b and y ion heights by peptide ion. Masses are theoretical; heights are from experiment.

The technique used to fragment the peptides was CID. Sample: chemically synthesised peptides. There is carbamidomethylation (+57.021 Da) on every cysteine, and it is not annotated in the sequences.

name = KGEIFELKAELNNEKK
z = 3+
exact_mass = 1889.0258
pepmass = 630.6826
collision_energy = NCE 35
m/z	height	label
186.12	69	b2
275.21	540	y2
288.16	21	b5^2
315.17	175	b3
373.21	176	y6^2
404.25	91	y3
409.23	95	b7^2
428.25	467	b4
473.25	981	y8^2
473.27	981	b8^2
508.79	528	b9^2
518.29	302	y4
537.30	2747	y9^2
573.31	638	b10^2
575.32	875	b5
593.84	2524	y10^2
632.34	33	y5
658.36	270	y11^2
704.36	1619	b6
731.90	1412	y12^2
745.42	1235	y6
788.44	1076	y13^2
808.42	2227	b14^2
817.45	2539	b7
852.96	1056	y14^2
872.47	4006	b15^2
874.46	2539	y7
881.47	10000	y15^2
945.50	2507	y8
945.54	2507	b8
1016.58	192	b9
1073.59	463	y9
1145.62	71	b10
1186.68	66	y10
1258.70	77	b11
1315.72	14	y11
1372.75	19	b12
1462.79	17	y12
1486.79	13	b13
1615.83	51	b14

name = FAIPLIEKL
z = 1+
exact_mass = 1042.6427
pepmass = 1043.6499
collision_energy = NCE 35
m/z	height	label
332.20	91	b3
389.24	274	y3
429.25	652	b4
502.32	762	y4
542.33	3066	b5
615.41	85	y5
655.42	2554	b6
712.46	10000	y6
784.46	1959	b7
825.54	1250	y7
896.58	56	y8
912.56	1227	b8

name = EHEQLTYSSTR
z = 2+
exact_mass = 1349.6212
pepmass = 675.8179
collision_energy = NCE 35
m/z	height	label
267.11	2166	b2
276.17	453	y2
307.15	21	y5^2
319.15	14	b5^2
363.20	1471	y3
396.15	2245	b3
414.22	45	y7^2
450.23	4897	y4
451.21	677	b7^2
478.25	371	y8^2
494.72	40	b8^2
524.21	1012	b4
538.24	1804	b9^2
542.77	187	y9^2
611.30	2815	y10^2
613.29	5874	y5
637.29	2085	b5
714.34	10000	y6
738.34	724	b6
827.43	5107	y7
901.41	825	b7
955.48	5161	y8
988.44	371	b8
1075.47	158	b9
1084.53	7788	y9
1176.52	142	b10
1221.59	97	y10